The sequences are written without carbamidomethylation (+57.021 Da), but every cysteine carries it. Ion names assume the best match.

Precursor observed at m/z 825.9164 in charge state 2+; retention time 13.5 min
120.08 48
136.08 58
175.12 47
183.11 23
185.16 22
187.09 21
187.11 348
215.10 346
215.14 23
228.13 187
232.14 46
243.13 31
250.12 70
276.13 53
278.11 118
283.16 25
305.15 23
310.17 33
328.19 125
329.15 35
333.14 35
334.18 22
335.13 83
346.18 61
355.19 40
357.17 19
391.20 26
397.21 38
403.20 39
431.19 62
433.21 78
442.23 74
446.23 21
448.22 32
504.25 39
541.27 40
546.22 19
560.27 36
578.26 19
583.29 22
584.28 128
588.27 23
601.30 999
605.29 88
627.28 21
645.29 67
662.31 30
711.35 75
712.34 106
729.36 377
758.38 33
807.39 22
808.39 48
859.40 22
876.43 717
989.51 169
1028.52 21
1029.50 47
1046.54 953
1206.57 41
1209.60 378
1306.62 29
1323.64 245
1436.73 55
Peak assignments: 120.08 imm. F, 136.08 imm. Y, 175.12 y1, 187.11 a2, 215.10 b2, 228.13 internal LN, 232.14 y2, 250.12 internal NY-28, 276.13 internal FQ, 278.11 internal NY, 310.17 b3-18, 328.19 b3, 334.18 internal YGL, 335.13 internal NYG, 346.18 y3, 391.20 internal LNY, 433.21 y4, 442.23 b4, 448.22 internal LNYG, 504.25 y5, 583.29 y6-18, 584.28 y6-17, 588.27 b5-17, 601.30 y6, 605.29 b5, 645.29 b6-17, 662.31 b6, 711.35 y7-18, 712.34 y7-17, 729.36 y7, 758.38 b7-17, 859.40 y8-17, 876.43 y8, 989.51 y9, 1028.52 y10-18, 1029.50 y10-17, 1046.54 y10, 1209.60 y11, 1306.62 y12-17, 1323.64 y12, 1436.73 y13
Leading candidate: DVLNYGLFQPASNGR 99%
Formula: C73H111N21O23
Calculated mass: 1649.8162 Da
Cleavages seen: 13 of 14
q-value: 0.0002
Observed mass: 1649.818 Da

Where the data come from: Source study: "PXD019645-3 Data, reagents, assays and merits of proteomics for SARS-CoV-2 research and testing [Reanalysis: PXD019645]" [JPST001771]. The sample: material: cells. Digestion enzyme: trypsin. Data were collected on Orbitrap Fusion Lumos.